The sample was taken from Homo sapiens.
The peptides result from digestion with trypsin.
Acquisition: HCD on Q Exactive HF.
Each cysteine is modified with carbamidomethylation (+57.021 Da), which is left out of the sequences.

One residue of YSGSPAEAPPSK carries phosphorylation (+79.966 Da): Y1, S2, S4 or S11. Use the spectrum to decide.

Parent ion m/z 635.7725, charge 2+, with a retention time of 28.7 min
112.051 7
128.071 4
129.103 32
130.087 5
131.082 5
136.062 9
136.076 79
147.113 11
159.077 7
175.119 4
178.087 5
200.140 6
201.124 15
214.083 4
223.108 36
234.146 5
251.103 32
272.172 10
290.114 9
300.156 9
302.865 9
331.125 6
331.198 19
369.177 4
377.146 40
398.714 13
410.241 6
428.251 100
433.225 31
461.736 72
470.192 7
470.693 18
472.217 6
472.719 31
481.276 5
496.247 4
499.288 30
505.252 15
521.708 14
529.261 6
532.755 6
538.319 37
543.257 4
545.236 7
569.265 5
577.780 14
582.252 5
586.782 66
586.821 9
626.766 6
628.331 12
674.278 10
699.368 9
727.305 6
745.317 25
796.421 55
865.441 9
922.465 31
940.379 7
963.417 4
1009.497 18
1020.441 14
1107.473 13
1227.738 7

S4 is the modified position, so the peptide reads YSGS(ph)PAEAPPSK. Placement on S4 fits b2 at 251.103, y9 at 963.417 and y10 at 1020.441; placement on S2 does not. The assignment to S4 agrees with b2 at 251.103, y10 at 1020.441 and y11 at 1107.473, while the assignment to Y1 does not. With the modification on S4 there is a fit to y4 at 428.251, y5 at 499.288 and y8 at 796.421; with it on S11 there is not.

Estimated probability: 99%
Peaks accounted for:
129.103	y1-H2O
130.087	y1-NH3
136.076	Imm-Y
147.113	y1
223.108	a2
234.146	y2
251.103	b2
290.114	b3-H2O
331.198	y3
369.177	internal-PAEA
377.146	b4-H3PO4
398.714	y8^2
410.241	y4-H2O
428.251	y4
433.225	y9-H3PO4^2
461.736	y10-H3PO4^2
481.276	y5-H2O
499.288	y5
505.252	y11-H3PO4^2
545.236	b6-H3PO4
586.782	precursor-H3PO4^2
626.766	precursor-H2O^2
628.331	y6
674.278	b7-H3PO4
699.368	y7
745.317	b8-H3PO4
796.421	y8
865.441	y9-H3PO4
922.465	y10-H3PO4
963.417	y9
1009.497	y11-H3PO4
1020.441	y10
1107.473	y11